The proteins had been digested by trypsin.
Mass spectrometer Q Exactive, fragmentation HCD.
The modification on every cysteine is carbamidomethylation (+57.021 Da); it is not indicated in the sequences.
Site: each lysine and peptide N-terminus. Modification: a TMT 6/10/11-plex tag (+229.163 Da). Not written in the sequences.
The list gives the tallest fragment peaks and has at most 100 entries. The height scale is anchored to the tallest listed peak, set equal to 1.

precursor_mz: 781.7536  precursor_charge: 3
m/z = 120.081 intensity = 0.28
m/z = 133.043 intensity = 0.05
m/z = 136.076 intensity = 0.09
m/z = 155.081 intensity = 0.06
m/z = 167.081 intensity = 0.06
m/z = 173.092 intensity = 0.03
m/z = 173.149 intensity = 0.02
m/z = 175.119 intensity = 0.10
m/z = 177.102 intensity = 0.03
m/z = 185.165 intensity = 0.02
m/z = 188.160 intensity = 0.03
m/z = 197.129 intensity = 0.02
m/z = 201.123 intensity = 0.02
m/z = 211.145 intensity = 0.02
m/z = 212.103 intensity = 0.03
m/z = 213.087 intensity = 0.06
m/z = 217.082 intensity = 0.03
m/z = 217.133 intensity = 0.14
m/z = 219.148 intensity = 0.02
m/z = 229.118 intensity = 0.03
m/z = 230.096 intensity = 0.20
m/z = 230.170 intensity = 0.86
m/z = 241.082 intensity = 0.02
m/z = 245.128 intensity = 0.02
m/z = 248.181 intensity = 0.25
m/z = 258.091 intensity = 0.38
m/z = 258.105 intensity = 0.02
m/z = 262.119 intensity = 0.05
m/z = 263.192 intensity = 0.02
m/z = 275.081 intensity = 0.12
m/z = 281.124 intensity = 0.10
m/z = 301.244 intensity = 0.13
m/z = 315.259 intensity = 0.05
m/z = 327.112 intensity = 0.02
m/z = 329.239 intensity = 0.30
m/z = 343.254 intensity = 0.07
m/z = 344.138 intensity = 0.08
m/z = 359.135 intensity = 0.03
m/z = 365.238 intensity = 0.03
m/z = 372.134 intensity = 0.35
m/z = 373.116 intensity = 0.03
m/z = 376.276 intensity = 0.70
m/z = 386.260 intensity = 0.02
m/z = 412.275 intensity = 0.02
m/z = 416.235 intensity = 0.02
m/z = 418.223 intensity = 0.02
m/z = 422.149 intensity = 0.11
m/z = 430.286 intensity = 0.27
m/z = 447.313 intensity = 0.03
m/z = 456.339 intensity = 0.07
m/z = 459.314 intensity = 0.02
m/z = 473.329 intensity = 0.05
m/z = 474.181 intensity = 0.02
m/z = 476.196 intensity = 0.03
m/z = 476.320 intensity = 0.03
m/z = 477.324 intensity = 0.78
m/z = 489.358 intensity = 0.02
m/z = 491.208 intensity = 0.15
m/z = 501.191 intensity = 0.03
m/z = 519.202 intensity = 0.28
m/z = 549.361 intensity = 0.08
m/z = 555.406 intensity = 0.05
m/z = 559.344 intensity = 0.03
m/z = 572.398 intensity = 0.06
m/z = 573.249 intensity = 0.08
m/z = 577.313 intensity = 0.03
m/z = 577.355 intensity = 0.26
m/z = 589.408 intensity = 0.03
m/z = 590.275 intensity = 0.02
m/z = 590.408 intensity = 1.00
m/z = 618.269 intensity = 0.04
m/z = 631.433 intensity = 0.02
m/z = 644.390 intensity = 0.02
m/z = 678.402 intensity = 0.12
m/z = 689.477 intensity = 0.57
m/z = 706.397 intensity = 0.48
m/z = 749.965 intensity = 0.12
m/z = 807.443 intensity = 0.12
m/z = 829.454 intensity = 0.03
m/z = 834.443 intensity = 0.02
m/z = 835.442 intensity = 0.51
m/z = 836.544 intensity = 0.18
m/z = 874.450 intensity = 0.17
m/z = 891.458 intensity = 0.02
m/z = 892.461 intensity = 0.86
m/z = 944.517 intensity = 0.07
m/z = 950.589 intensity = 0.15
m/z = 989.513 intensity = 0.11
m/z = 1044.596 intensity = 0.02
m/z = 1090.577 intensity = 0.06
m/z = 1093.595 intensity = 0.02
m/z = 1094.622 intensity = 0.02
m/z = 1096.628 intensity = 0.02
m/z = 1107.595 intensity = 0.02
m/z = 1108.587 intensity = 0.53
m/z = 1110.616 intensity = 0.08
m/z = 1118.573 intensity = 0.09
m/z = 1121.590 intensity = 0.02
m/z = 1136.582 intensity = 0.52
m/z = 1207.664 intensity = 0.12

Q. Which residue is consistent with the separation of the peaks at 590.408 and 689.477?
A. The peaks are 99.069 apart, matching valine (V) with residue mass 99.068.

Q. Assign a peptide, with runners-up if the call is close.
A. VTFEEGPFPCNFVLTK (prob. 99%)

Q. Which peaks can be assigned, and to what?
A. 376.276 y1, 477.324 y2, 590.408 y3, 689.477 y4, 836.544 y5, 950.589 y6, 1110.616 y7, 1207.664 y8, 329.239 b1, 430.286 b2, 577.355 b3, 706.397 b4, 835.442 b5, 892.461 b6, 989.513 b7, 1136.582 b8, 459.314 y2-H2O, 572.398 y3-H2O, 1093.595 y7-NH3, 412.275 b2-H2O, 559.344 b3-H2O, 874.450 b6-H2O, 1118.573 b8-H2O, 301.244 a1, 549.361 a3, 678.402 a4, 807.443 a5, 1108.587 a8, 155.081 internal GP, 217.133 internal PF-CO, 230.096 internal PC-CO, 245.128 internal PF, 258.091 internal PC, 262.119 internal NF, 275.081 internal CN, 372.134 internal PCN, 422.149 internal CNF, 519.202 internal FPCN, 618.269 internal PCNFV, 120.081 imm F, 133.043 imm C(cam), 230.170 cleaved tag

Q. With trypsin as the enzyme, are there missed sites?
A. Missed cleavages: none.

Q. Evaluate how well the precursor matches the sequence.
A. Calculation gives m/z 781.7535, hence an error of +0.1 ppm.

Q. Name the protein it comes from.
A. Probable carboxypeptidase X1 (CPXM1, Q96SM3), residues 687 to 702.